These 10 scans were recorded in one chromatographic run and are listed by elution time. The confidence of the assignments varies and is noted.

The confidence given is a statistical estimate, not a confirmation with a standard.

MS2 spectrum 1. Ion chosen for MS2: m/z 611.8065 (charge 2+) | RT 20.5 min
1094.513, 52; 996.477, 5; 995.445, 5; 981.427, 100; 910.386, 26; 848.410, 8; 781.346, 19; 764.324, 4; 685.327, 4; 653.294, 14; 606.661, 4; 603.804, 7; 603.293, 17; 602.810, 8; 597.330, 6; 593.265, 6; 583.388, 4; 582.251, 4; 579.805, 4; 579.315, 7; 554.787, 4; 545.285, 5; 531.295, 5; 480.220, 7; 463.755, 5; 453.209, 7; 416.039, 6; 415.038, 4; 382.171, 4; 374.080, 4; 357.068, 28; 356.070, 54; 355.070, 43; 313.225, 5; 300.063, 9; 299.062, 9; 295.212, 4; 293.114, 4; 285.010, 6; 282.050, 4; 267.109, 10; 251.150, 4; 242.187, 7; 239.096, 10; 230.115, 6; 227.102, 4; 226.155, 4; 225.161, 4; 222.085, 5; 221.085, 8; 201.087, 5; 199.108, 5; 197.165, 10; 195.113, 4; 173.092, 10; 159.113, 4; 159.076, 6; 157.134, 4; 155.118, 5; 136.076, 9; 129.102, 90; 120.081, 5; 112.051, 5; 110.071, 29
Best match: KLAEQAERYD - 99%
Elemental formula: C52H83N15O19
Theoretical neutral mass: 1221.5990 Da
Intensity explained: 38%
Backbone bonds with an ion: 9 of 9
Precursor neutral mass: 1221.598 Da
Annotation: 136.076 (Y immonium); 225.161 (b2-NH3); 242.187 (b2); 295.212 (b3-H2O); 313.225 (b3); 382.171 (y6-H2O 2+); 453.209 (y3); 463.755 (b8 2+); 545.285 (b9 2+); 582.251 (y4); 602.810 (prec-H2O 2+); 603.293 (prec-NH3 2+); 653.294 (y5); 764.324 (y6-NH3); 781.346 (y6); 910.386 (y7); 981.427 (y8); 1094.513 (y9)

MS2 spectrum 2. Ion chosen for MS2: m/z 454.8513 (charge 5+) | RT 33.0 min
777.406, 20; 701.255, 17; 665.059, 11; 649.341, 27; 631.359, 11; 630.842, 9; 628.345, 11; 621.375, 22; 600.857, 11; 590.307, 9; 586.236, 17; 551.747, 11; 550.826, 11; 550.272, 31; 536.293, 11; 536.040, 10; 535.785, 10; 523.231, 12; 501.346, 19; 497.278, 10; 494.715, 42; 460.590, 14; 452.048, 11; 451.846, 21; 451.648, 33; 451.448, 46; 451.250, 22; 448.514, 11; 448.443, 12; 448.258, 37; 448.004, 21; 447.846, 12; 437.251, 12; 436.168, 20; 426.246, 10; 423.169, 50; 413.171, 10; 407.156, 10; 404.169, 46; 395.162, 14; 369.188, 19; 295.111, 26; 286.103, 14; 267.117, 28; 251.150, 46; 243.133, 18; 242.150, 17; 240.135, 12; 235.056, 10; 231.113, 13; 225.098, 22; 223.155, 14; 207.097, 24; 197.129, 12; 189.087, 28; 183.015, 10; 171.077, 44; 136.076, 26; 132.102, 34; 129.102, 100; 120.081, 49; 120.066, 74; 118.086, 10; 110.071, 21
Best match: QFFKKGQKVGEFSGANKEKL - 60%; alternatively none of these - 40%
Precursor neutral mass: 2269.220 Da
Annotation: 120.081 (F immonium); 132.102 (y1); 451.250 (prec-H2O 5+); 451.448 (prec-NH3 5+); 451.648 (prec-NH3 5+ 13C); 451.846 (prec-NH3 5+ 13C2); 452.048 (prec-NH3 5+ 13C3); 497.278 (y9 2+); 590.307 (y11 2+); 630.842 (b11-NH3 2+)

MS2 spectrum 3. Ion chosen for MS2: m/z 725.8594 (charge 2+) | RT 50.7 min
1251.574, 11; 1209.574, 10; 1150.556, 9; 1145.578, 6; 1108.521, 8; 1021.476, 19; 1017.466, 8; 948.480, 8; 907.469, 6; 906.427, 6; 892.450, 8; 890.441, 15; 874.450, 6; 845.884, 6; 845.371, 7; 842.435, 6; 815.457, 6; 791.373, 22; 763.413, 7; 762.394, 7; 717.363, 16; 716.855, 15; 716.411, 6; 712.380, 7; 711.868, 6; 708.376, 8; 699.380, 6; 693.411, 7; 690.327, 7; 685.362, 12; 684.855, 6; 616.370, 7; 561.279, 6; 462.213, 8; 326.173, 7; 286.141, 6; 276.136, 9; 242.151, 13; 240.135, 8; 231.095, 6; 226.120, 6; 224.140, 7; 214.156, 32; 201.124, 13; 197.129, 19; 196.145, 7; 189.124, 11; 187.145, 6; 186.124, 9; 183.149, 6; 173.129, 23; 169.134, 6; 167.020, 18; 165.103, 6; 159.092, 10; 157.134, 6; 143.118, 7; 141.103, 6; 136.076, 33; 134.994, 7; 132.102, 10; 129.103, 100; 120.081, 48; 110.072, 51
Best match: QLTSEEM(ox)KAIDGL - 99%
Elemental formula: C60H103N15O24S
Theoretical neutral mass: 1449.7021 Da
Intensity explained: 22%
Backbone bonds with an ion: 7 of 12
Precursor neutral mass: 1449.704 Da
Annotation: 132.102 (y1); 189.124 (y2); 214.156 (a2); 224.140 (b2-H2O); 242.151 (b2); 286.141 (y3-H2O); 326.173 (b3-NH3); 616.370 (y6); 716.855 (prec-H2O 2+); 717.363 (prec-H2O 2+ 13C); 763.413 (y7); 892.450 (y8); 1017.466 (b9-NH3); 1108.521 (y10); 1145.578 (y11-CH4SO); 1209.574 (y11)

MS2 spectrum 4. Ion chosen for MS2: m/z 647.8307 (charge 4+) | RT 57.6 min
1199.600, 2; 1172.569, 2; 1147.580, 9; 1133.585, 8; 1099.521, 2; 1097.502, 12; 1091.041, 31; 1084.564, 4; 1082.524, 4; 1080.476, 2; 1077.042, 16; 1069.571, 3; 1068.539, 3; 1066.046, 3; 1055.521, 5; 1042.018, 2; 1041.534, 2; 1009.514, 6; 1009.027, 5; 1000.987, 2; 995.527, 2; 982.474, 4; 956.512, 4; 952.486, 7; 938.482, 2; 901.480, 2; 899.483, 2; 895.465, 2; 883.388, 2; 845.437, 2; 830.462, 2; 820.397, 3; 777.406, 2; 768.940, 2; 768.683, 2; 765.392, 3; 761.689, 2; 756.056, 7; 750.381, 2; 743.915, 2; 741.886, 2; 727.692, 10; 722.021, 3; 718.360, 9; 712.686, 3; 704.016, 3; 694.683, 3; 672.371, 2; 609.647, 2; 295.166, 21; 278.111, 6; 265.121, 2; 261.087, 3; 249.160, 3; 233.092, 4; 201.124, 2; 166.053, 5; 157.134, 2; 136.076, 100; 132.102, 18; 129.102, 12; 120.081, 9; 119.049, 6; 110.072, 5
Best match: YNNTARYVDQGGNKRPGAFAIYL - 90%
Elemental formula: C116H174N34O34
Theoretical neutral mass: 2587.2932 Da
Intensity explained: 58%
Backbone bonds with an ion: 7 of 22
Precursor neutral mass: 2587.294 Da
Annotation: 120.081 (F immonium); 132.102 (y1); 136.076 (Y immonium); 261.087 (b2-NH3); 278.111 (b2); 295.166 (y2); 704.016 (b19 3+); 727.692 (b20 3+); 765.392 (b21 3+); 982.474 (b8); 1055.521 (b19 2+); 1080.476 (b9-NH3); 1082.524 (b20-NH3 2+); 1091.041 (b20 2+); 1097.502 (b9); 1147.580 (b21 2+)

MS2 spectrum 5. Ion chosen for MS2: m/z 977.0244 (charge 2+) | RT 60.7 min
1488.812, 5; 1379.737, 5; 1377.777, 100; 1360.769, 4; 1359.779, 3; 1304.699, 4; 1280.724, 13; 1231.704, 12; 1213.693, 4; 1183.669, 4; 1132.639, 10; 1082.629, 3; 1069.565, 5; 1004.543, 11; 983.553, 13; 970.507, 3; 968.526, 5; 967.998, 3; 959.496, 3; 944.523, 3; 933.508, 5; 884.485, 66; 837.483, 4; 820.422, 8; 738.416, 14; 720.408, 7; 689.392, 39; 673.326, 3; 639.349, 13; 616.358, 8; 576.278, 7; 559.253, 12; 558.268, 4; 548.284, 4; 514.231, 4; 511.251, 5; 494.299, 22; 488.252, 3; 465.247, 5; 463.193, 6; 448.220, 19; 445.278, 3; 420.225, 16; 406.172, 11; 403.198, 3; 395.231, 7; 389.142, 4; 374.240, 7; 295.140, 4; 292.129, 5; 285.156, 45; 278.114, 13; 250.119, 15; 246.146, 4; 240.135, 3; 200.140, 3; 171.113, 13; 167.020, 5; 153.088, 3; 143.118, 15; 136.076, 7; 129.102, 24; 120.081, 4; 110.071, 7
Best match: GINYQPPTVVPGGDLAKVQ - 99%
Elemental formula: C88H141N23O27
Theoretical neutral mass: 1952.0367 Da
Intensity explained: 71%
Backbone bonds with an ion: 12 of 18
Precursor neutral mass: 1952.034 Da
Annotation: 136.076 (Y immonium); 143.118 (a2); 171.113 (b2); 200.140 (int AK); 246.146 (y2); 250.119 (int NY-CO); 278.114 (int NY); 285.156 (b3); 292.129 (int YQ); 374.240 (y3); 395.231 (int PPTV); 406.172 (int NYQ); 420.225 (a4); 445.278 (y4); 448.220 (b4); 494.299 (int PPTVV); 511.251 (int PGGDLA); 548.284 (a5); 558.268 (b5-H2O); 559.253 (b5-NH3); 576.278 (b5); 673.326 (b6); 689.392 (y14 2+); 884.485 (y9); 970.507 (b9); 983.553 (y10); 1069.565 (b10); 1082.629 (y11); 1183.669 (y12); 1280.724 (y13); 1377.777 (y14); 1488.812 (y15-NH3)

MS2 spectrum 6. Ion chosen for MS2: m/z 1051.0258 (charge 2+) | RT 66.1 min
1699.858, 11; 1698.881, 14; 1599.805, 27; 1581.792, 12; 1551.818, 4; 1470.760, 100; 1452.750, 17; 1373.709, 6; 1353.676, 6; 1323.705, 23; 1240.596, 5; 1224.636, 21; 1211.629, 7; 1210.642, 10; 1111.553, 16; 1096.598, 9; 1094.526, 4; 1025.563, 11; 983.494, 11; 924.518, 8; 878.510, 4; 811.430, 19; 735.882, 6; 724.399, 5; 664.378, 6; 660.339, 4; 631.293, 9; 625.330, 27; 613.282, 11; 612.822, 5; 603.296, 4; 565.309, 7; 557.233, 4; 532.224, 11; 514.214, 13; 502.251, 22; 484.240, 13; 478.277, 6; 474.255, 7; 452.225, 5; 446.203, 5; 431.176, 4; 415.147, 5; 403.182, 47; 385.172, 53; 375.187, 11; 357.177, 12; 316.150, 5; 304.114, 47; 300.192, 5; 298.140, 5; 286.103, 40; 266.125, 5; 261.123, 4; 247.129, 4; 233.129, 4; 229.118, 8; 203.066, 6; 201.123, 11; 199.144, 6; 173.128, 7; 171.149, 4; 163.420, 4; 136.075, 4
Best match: SDTVVEPYNATLSVHQLVE - 95%
Elemental formula: C92H145N23O33
Theoretical neutral mass: 2100.0375 Da
Intensity explained: 78%
Backbone bonds with an ion: 14 of 18
Precursor neutral mass: 2100.037 Da
Annotation: 136.075 (Y immonium); 171.149 (int VV-CO); 173.128 (int TV-CO); 199.144 (int VV); 201.123 (int TV); 203.066 (b2); 229.118 (y2-H2O); 233.129 (int PY-CO); 247.129 (y2); 261.123 (int PY); 266.125 (int HQ); 286.103 (b3-H2O); 298.140 (int DTV-H2O); 300.192 (int TVV); 304.114 (b3); 316.150 (int DTV); 375.187 (a4); 385.172 (b4-H2O); 403.182 (b4); 446.203 (int PYNA); 452.225 (int SVHQ); 474.255 (a5); 478.277 (int VHQL); 484.240 (b5-H2O); 502.251 (b5); 603.296 (a6); 613.282 (b6-H2O); 625.330 (y5); 631.293 (b6); 660.339 (int PYNATL); 724.399 (y6); 735.882 (y13 2+); 811.430 (y7); 924.518 (y8); 1025.563 (y9); 1096.598 (y10); 1210.642 (y11); 1373.709 (y12); 1452.750 (y13-H2O); 1470.760 (y13); 1581.792 (y14-H2O); 1599.805 (y14); 1698.881 (y15)

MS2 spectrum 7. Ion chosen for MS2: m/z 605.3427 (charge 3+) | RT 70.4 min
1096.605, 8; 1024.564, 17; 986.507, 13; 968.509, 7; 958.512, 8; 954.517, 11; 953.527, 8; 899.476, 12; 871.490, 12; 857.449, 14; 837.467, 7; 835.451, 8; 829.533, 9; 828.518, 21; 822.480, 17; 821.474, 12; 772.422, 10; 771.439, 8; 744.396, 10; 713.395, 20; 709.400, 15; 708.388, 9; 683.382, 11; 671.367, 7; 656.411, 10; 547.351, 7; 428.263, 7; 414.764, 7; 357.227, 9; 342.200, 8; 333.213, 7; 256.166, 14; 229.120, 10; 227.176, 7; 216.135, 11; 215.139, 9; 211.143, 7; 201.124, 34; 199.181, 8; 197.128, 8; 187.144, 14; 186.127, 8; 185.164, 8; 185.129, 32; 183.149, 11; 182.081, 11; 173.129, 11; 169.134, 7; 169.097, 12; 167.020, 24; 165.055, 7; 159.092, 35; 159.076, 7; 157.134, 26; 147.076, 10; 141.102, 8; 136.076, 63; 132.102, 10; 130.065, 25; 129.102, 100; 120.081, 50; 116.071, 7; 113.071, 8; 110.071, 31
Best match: DILRSQWSPALTISKV - 90%
Elemental formula: C82H136N22O24
Theoretical neutral mass: 1813.0098 Da
Intensity explained: 21%
Backbone bonds with an ion: 7 of 15
Precursor neutral mass: 1813.006 Da
Annotation: 159.092 (W immonium); 201.124 (a2); 215.139 (y4-NH3 2+); 229.120 (b2); 333.213 (y3); 342.200 (b3); 357.227 (int LRS); 414.764 (y8 2+); 547.351 (y5); 713.395 (b6); 828.518 (y8); 899.476 (b7); 958.512 (a8); 986.507 (b8)

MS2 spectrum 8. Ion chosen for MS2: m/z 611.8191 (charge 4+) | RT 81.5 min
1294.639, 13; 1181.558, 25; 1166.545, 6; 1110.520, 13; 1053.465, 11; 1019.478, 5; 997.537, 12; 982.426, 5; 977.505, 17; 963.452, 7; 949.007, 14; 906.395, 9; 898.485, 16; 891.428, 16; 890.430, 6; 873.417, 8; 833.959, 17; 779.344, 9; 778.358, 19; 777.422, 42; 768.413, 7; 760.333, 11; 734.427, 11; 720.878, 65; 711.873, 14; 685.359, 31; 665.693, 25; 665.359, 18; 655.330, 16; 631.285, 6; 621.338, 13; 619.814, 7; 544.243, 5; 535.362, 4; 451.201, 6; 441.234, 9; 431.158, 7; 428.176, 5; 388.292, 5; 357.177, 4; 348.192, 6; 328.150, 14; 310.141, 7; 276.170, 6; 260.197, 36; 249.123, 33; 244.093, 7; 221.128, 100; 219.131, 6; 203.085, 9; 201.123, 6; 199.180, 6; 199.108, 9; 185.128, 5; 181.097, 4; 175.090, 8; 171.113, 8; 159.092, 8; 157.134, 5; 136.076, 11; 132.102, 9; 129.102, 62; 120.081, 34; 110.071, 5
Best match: TFVCPTEIIAFSDRAEEFKKL - 99%
Elemental formula: C112H174N26O33S
Theoretical neutral mass: 2443.2457 Da
Intensity explained: 66%
Backbone bonds with an ion: 13 of 20
Precursor neutral mass: 2443.247 Da
Annotation: 120.081 (F immonium); 132.102 (y1); 157.134 (int IA-CO); 171.113 (int PT-CO); 175.090 (int VC-CO); 181.097 (int PT-H2O); 185.128 (int IA); 199.108 (int PT); 203.085 (int VC); 221.128 (a2); 249.123 (b2); 260.197 (y2); 276.170 (int FK); 310.141 (int PTE-H2O); 328.150 (int PTE); 348.192 (b3); 388.292 (y3); 431.158 (int CPTE); 441.234 (int PTEI); 451.201 (b4); 535.362 (y4); 631.285 (b6-H2O); 665.359 (y17 3+); 665.693 (y17 3+ 13C); 685.359 (y11 2+); 711.873 (y12-H2O 2+); 720.878 (y12 2+); 760.333 (b7-H2O); 768.413 (y13-H2O 2+); 777.422 (y13 2+); 833.959 (y14 2+); 873.417 (b8-H2O); 891.428 (b8); 898.485 (y15 2+); 949.007 (y16 2+); 997.537 (y17 2+)

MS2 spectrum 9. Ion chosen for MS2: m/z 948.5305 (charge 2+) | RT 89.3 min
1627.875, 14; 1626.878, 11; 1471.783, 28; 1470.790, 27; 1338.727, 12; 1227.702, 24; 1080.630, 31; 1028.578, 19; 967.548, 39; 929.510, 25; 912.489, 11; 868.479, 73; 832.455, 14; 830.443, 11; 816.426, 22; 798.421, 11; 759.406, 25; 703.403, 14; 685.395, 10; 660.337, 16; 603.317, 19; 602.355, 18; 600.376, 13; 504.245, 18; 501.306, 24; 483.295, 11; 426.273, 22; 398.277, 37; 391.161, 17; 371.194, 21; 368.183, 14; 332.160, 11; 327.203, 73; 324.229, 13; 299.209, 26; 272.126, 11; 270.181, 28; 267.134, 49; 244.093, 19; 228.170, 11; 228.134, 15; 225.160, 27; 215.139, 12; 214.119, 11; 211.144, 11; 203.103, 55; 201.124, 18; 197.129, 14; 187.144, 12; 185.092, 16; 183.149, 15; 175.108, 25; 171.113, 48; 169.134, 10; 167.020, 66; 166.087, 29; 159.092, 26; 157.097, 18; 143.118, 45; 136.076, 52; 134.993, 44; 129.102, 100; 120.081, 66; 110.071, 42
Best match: GLVGVDQFLVKTGTITTF - 99%
Elemental formula: C88H142N20O26
Theoretical neutral mass: 1895.0404 Da
Intensity explained: 68%
Backbone bonds with an ion: 11 of 17
Precursor neutral mass: 1895.046 Da
Annotation: 120.081 (F immonium); 129.102 (int VG-CO); 143.118 (a2); 157.097 (int VG); 166.087 (y1); 171.113 (b2); 175.108 (int TT-CO); 185.092 (int TT-H2O); 187.144 (int TI-CO); 197.129 (int TI-H2O); 203.103 (int TT); 215.139 (int TI); 228.170 (int VK); 244.093 (int DQ); 267.134 (y2); 270.181 (b3); 272.126 (int GVD); 299.209 (a4); 327.203 (b4); 368.183 (y3); 371.194 (int VGVD); 391.161 (int DQF); 398.277 (a5); 426.273 (b5); 504.245 (int DQFL); 798.421 (b8-H2O); 816.426 (b8); 868.479 (y8); 912.489 (b9-NH3); 929.510 (b9); 967.548 (y9); 1028.578 (b10); 1080.630 (y10); 1227.702 (y11); 1338.727 (y12-NH3); 1470.790 (y13); 1471.783 (y13 13C); 1626.878 (y15); 1627.875 (y15 13C)

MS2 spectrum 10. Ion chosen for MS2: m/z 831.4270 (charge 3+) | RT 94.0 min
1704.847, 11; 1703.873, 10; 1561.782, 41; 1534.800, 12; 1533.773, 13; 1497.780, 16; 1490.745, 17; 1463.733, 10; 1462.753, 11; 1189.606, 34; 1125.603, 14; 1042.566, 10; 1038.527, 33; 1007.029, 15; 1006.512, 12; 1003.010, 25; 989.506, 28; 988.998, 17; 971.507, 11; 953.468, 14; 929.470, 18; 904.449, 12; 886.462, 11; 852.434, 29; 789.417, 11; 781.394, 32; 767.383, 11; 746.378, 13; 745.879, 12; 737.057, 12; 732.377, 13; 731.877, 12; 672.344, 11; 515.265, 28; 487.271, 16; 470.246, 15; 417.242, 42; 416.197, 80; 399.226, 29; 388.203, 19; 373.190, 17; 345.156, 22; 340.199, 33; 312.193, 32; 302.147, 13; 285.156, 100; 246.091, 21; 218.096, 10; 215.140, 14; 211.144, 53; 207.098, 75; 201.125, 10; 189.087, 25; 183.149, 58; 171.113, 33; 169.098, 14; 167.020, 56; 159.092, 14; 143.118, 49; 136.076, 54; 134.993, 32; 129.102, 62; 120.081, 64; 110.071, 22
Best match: AVNMVPFPRLHFFM(ox)PGFAPLTS - 90%
Elemental formula: C119H174N28O27S2
Theoretical neutral mass: 2491.2545 Da
Intensity explained: 55%
Backbone bonds with an ion: 9 of 21
Precursor neutral mass: 2491.259 Da
Annotation: 110.071 (H immonium); 120.081 (F immonium); 143.118 (a2); 169.098 (int AP); 171.113 (b2); 183.149 (int PL-CO); 189.087 (y2-H2O); 207.098 (y2); 211.144 (int PL); 215.140 (int LT); 218.096 (int NM-CO); 246.091 (int NM); 285.156 (b3); 312.193 (int PLT); 373.190 (int PGFA); 388.203 (a4); 399.226 (y4-H2O); 416.197 (b4); 487.271 (a5); 515.265 (b5); 789.417 (y8); 852.434 (b14 2+); 929.470 (b16 2+); 989.506 (y17 2+); 1003.010 (b17 2+); 1038.527 (b18 2+); 1703.873 (b14)

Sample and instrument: The study covers Escherichia coli and Homo sapiens. The study asks whether proteasome-derived peptides act as antimicrobial defense peptides and how proteasome composition changes during bacterial infection. A549 lung epithelial cells were infected with Salmonella enterica for 1 or 4 hours in triplicate and analysed by whole-cell shotgun proteomics, peptidomics of proteasome-derived peptides (MAPP) and proteasome pull-down proteomics. Sample details: strain: A549; material: cells. No digest: the peptides were measured without adding a protease. Fragment spectra were generated by HCD and measured on Orbitrap Exploris 480.